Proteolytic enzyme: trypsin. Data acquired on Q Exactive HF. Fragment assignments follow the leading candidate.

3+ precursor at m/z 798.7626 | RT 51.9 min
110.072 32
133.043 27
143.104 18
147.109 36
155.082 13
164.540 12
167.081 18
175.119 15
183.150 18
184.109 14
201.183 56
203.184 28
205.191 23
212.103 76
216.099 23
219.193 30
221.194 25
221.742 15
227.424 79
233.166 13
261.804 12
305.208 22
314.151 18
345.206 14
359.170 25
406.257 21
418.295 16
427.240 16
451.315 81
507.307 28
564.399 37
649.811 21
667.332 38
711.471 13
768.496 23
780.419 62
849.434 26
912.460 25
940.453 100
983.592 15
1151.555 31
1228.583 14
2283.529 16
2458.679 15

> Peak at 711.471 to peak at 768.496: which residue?
With a residue mass of 57.021, glycine (G) matches the gap of 57.025.

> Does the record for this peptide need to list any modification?
Yes, specifically an iTRAQ 8-plex tag on the N-terminus, carbamidomethylation on C3, carbamidomethylation on C5 and an iTRAQ 8-plex tag on K15.

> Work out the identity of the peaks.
{"451.315": "y1 +K(itraq8)", "564.399": "y2 +I", "711.471": "y3 +F", "768.496": "y4 +G", "983.592": "y6 +NT", "406.257": "b1 +(itraq8)-T", "507.307": "b2 +T", "667.332": "b3 +C(cam)", "780.419": "b4 +L", "940.453": "b5 +C(cam)", "1151.555": "b7 +PN", "912.460": "a5", "359.170": "int(PNF)", "133.043": "imm C(cam)"}

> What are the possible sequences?
1. (itraq8)-TTC(cam)LC(cam)PNFINTGFIK(itraq8)	near certain, 99%

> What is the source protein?
Estradiol 17-beta-dehydrogenase 11 (A0A8C2RDC8), residues 213 to 227 (shared; other genes: 8).

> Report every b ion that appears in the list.
b1, b2, b3, b4, b5 and b7.

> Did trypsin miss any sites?
Zero missed sites.

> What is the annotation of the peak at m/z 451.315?
That's y1 at m/z 451.315, in other words the last residue (K), charge 1+.